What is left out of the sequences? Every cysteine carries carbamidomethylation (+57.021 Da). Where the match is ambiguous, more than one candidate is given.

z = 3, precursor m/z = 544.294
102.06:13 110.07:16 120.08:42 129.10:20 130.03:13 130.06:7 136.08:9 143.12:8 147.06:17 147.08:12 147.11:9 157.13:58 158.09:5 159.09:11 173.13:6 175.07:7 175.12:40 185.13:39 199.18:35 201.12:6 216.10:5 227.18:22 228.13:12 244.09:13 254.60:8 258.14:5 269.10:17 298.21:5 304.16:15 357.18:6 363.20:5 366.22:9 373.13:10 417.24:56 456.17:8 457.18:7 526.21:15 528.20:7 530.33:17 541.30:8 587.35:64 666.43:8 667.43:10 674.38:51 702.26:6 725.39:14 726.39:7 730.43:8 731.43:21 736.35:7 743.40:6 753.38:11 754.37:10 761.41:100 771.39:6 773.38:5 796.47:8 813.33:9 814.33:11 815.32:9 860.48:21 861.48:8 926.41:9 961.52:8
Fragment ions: y1 175.12, y2 304.16, y3 417.24, y4 530.33, y5 587.35, y6 674.38, y7 761.41, y8 860.48, y9 961.52, b2 185.13, b3 298.21, b5 541.30, b7 771.39, y1-NH3 158.09, y7-H2O 743.40, b7-H2O 753.38, a2 157.13, internal-SS-CO 147.08, internal-TV-CO 173.13, internal-SS 175.07, internal-LL-CO 199.18, internal-TV 201.12, internal-NE-CO 216.10, internal-LL 227.18, internal-LN 228.13, internal-NE 244.09, internal-SGI 258.14, internal-LNE 357.18, internal-NEE 373.13, E immonium 102.06
First choice: ALLNEETVSSGIIER
Confidence: confident
Other candidates: n/a
Calculated mass: 1629.8574 Da | Intensity explained: 63% | Backbone bonds with an ion: 12 of 14 | Protein: Cilia- and flagella-associated protein 95 (CFAP95, Q5VTT2) | Precursor neutral mass: 1629.860 Da | Stretches of unproven order: A1-L2, N4-E5

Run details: The specimen is from Homo sapiens. Recorded for this sample: material: ejaculated spermatozoa. Digestion of the proteins employed trypsin. For these spectra the fragmentation method was HCD.